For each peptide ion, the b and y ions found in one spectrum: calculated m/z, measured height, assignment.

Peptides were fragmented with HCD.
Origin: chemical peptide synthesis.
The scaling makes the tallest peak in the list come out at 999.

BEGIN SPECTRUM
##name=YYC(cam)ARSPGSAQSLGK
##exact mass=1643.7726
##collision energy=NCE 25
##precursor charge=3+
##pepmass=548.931
204.134 | 20 [y2]
327.134 | 90 [b2]
404.250 | 10 [y4]
422.730 | 20 [y9(2+)]
487.165 | 20 [b3]
544.296 | 30 [y11(2+)]
579.815 | 160 [y12(2+)]
603.346 | 10 [y6]
659.830 | 999 [y13(2+)]
690.378 | 10 [y7]
741.362 | 260 [y14(2+)]
747.400 | 10 [y8]
END SPECTRUM

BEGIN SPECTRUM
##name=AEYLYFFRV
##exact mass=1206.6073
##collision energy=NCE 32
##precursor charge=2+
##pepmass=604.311
201.087 | 390 [b2]
274.187 | 50 [y2]
364.150 | 320 [b3]
366.197 | 10 [y5(2+)]
421.256 | 110 [y3]
477.234 | 40 [b4]
568.324 | 370 [y4]
731.388 | 999 [y5]
844.472 | 430 [y6]
1007.535 | 440 [y7]
1136.578 | 10 [y8]
END SPECTRUM

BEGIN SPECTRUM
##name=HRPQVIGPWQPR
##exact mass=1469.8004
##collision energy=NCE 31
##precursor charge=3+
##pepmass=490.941
175.119 | 140 [y1]
260.143 | 310 [b4(2+)]
272.172 | 280 [y2]
293.658 | 10 [y4(2+)]
294.167 | 100 [b2]
309.677 | 529 [b5(2+)]
342.185 | 280 [y5(2+)]
366.219 | 200 [b6(2+)]
370.696 | 100 [y6(2+)]
394.730 | 160 [b7(2+)]
400.230 | 160 [y3]
427.238 | 30 [y7(2+)]
443.256 | 20 [b8(2+)]
519.279 | 260 [b4]
586.310 | 280 [y4]
589.327 | 20 [y10(2+)]
600.325 | 20 [b10(2+)]
618.347 | 549 [b5]
648.852 | 10 [b11(2+)]
667.378 | 70 [y11(2+)]
683.362 | 370 [y5]
731.431 | 130 [b6]
740.384 | 999 [y6]
788.453 | 170 [b7]
853.468 | 210 [y7]
952.536 | 20 [y8]
END SPECTRUM

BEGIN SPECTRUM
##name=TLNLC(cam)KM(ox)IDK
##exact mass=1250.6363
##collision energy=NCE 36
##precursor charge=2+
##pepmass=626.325
147.113 | 599 [y1]
215.139 | 999 [b2]
262.140 | 500 [y2]
329.182 | 579 [b3]
375.224 | 230 [y3]
405.696 | 140 [y6(2+)]
442.266 | 140 [b4]
462.238 | 160 [y7(2+)]
519.260 | 270 [y8(2+)]
522.259 | 360 [y4]
575.802 | 120 [y9(2+)]
602.297 | 40 [b5]
650.354 | 260 [y5]
730.392 | 100 [b6]
810.385 | 689 [y6]
877.427 | 110 [b7]
923.469 | 290 [y7]
1037.512 | 509 [y8]
END SPECTRUM

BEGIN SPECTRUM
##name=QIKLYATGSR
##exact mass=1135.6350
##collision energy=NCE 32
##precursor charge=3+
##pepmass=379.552
175.119 | 250 [y1]
210.614 | 60 [y4(2+)]
242.150 | 30 [b2]
262.151 | 130 [y2]
319.172 | 819 [y3]
420.220 | 999 [y4]
483.329 | 30 [b4]
491.257 | 539 [y5]
646.392 | 10 [b5]
654.321 | 200 [y6]
767.405 | 110 [y7]
END SPECTRUM

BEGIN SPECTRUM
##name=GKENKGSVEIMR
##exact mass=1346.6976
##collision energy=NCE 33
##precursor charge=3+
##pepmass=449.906
175.119 | 450 [y1]
186.124 | 290 [b2]
306.159 | 280 [y2]
315.166 | 90 [b3]
400.717 | 20 [b8(2+)]
419.243 | 549 [y3]
429.209 | 70 [b4]
460.255 | 210 [y8(2+)]
517.277 | 160 [y9(2+)]
548.286 | 999 [y4]
557.304 | 70 [b5]
581.798 | 170 [y10(2+)]
587.300 | 90 [b11(2+)]
614.326 | 60 [b6]
647.354 | 280 [y5]
701.358 | 70 [b7]
734.387 | 250 [y6]
791.408 | 699 [y7]
800.426 | 40 [b8]
919.503 | 70 [y8]
929.469 | 30 [b9]
END SPECTRUM

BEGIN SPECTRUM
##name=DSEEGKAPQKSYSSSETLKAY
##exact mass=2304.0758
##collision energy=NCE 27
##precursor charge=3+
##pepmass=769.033
182.081 | 599 [y1]
203.066 | 400 [b2]
253.118 | 799 [y2]
332.109 | 400 [b3]
381.213 | 799 [y3]
461.151 | 400 [b4]
579.275 | 599 [b11(2+)]
646.268 | 400 [b6]
660.807 | 400 [b12(2+)]
717.305 | 999 [b7]
794.896 | 799 [y14(2+)]
811.420 | 200 [y7]
830.415 | 799 [y15(2+)]
855.876 | 200 [b16(2+)]
898.452 | 400 [y8]
906.400 | 599 [b17(2+)]
922.973 | 799 [y17(2+)]
942.416 | 400 [b9]
962.942 | 999 [b18(2+)]
985.484 | 599 [y9]
987.494 | 400 [y18(2+)]
1026.990 | 599 [b19(2+)]
1052.016 | 200 [y19(2+)]
1148.547 | 400 [y10]
1235.579 | 400 [y11]
END SPECTRUM

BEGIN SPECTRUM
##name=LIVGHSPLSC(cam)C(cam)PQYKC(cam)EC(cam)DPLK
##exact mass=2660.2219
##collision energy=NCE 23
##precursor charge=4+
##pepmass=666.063
227.175 | 173 [b2]
357.250 | 53 [y3]
409.250 | 13 [b8(2+)]
452.766 | 13 [b9(2+)]
586.575 | 27 [y13(3+)]
615.586 | 27 [y14(3+)]
704.409 | 13 [b7]
719.329 | 146 [y11(2+)]
760.329 | 40 [y18(3+)]
779.336 | 67 [y19(3+)]
799.344 | 67 [y12(2+)]
812.359 | 999 [y20(3+)]
817.493 | 27 [b8]
850.053 | 107 [y21(3+)]
879.359 | 53 [y13(2+)]
922.875 | 93 [y14(2+)]
1027.944 | 40 [y16(2+)]
1071.460 | 27 [y17(2+)]
END SPECTRUM

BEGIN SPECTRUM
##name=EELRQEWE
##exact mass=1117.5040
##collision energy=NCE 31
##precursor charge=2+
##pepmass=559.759
148.060 | 564 [y1]
259.092 | 212 [b2]
334.140 | 176 [y2]
528.278 | 106 [b4]
656.336 | 94 [b5]
747.342 | 129 [y5]
785.379 | 999 [b6]
860.426 | 376 [y6]
971.458 | 341 [b7]
989.469 | 94 [y7]
END SPECTRUM

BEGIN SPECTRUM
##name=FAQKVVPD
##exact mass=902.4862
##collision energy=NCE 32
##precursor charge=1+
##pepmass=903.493
219.113 | 130 [b2]
347.171 | 430 [b3]
475.266 | 380 [b4]
574.335 | 999 [b5]
673.403 | 869 [b6]
END SPECTRUM